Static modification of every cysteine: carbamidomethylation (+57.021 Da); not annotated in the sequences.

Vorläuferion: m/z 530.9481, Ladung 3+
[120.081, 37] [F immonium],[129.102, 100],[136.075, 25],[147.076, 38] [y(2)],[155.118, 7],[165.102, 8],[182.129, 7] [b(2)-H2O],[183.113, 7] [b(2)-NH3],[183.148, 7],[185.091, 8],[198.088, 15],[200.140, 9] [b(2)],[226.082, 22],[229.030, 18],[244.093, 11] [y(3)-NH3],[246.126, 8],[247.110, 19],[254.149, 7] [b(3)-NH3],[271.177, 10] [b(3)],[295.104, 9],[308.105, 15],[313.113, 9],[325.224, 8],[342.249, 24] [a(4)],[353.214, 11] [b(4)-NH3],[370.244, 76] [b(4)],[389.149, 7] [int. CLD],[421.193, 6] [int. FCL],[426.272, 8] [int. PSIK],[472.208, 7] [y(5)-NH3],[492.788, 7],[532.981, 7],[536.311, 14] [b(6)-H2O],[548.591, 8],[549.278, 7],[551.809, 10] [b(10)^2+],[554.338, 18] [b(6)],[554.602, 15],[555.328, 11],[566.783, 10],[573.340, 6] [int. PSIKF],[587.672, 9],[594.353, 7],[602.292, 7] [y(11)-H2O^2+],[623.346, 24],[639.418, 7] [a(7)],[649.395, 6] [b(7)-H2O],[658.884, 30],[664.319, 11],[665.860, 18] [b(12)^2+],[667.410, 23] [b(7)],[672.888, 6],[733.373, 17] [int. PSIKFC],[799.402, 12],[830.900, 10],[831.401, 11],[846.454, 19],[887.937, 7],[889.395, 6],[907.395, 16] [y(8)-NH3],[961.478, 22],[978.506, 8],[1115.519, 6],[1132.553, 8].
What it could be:
  KAAVPSIKFCLDNGA | 99%
Modifications: only the fixed ones
Calculated mass: 1589.8236 Da
Cleavages seen: 8 of 14
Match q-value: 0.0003
Species: Homo sapiens

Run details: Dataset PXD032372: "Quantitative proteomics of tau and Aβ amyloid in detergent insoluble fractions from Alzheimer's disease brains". The sample comes from Homo sapiens. The protease used was Lys-N. Spectra from Orbitrap Eclipse, fragmentation method HCD.